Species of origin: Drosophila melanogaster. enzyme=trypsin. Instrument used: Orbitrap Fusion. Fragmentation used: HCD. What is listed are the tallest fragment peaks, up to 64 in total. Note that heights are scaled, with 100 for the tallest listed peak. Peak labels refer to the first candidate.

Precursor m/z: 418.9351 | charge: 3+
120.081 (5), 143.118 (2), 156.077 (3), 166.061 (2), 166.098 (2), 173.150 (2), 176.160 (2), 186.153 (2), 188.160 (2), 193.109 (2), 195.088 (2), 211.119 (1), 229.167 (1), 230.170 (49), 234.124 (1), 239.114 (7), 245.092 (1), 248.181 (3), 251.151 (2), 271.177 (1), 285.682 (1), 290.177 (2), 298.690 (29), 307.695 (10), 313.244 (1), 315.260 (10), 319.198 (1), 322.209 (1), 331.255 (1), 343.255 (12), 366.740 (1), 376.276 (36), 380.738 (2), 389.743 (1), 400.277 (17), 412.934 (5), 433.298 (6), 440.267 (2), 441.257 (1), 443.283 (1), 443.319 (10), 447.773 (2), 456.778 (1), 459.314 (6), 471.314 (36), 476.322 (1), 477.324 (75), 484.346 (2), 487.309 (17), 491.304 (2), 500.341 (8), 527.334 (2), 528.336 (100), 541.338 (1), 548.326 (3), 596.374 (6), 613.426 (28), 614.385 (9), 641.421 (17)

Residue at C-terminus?
Lysine [K].

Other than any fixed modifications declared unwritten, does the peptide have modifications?
Modified: yes (a TMT 6/10/11-plex tag on the N-terminus and a TMT 6/10/11-plex tag on K8).

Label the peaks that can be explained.
- y1, 376.276
- y2, 477.324
- y3, 614.385
- y3++, 307.695
- y7++, 456.778
- b1, 343.255
- b2, 400.277
- b3, 471.314
- b4, 528.336
- b5, 641.421
- b6++, 389.743
- b7++, 440.267
- y2-H2O, 459.314
- y3-H2O, 596.374
- y3-H2O++, 298.690
- y7-H2O++, 447.773
- b6-H2O++, 380.738
- a1, 315.260
- a3, 443.319
- a4, 500.341
- a5, 613.426
- precursor-H2O+++, 412.934
- int. HT-CO, 211.119
- int. HT, 239.114
- int. IH, 251.151
- tag ion, 230.170

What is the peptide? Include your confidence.
[TMT6plex]-IGAGIHTK[TMT6plex]
Reliability: 99%